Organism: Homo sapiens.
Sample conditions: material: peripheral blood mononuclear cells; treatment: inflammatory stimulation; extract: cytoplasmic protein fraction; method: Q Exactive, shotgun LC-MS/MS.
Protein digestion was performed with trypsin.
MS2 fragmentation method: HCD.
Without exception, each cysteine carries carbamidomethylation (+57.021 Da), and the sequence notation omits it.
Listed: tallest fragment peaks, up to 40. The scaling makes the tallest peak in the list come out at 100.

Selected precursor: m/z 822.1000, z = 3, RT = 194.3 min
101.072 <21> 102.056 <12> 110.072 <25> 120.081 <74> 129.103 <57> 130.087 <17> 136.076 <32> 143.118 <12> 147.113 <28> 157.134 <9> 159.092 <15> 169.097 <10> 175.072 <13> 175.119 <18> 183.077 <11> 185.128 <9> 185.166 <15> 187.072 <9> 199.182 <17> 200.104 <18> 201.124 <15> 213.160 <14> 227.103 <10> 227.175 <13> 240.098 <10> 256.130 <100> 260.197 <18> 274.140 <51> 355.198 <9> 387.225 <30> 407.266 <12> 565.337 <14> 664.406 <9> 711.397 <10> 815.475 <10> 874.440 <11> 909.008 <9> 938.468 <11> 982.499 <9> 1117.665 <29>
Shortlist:
1. SSVLIAQQTDTSDPEKVVSAFLK isolated at M+1 [very low]
2. SSVLIAQ[Deamidated]QTDTSDPEKVVSAFLK [very low]
3. SSVLIAQQ[Deamidated]TDTSDPEKVVSAFLK [very low]
From protein: Ran GTPase-activating protein 1 (RANGAP1, P46060)
Organism: Homo sapiens
Observed mass: 2463.278 Da (M+1 peak)
Marked peaks (best match): 147.113 -> y1, 260.197 -> y2, 407.266 -> y3, 565.337 -> y5, 664.406 -> y6, 1117.665 -> y10, 982.499 -> y18^2, 175.072 -> b2, 274.140 -> b3, 387.225 -> b4, 129.103 -> y1-H2O, 130.087 -> y1-NH3, 874.440 -> y16-NH3^2, 938.468 -> y17-NH3^2, 256.130 -> b3-H2O, 157.134 -> IA-CO internal, 185.128 -> IA internal, 185.166 -> VL-CO internal, 199.182 -> LI-CO internal, 200.104 -> AQ internal, 213.160 -> VL internal, 227.103 -> PE internal, 227.175 -> LI internal, 355.198 -> PEK internal, 101.072 -> Imm-Q, 102.056 -> Imm-E, 120.081 -> Imm-F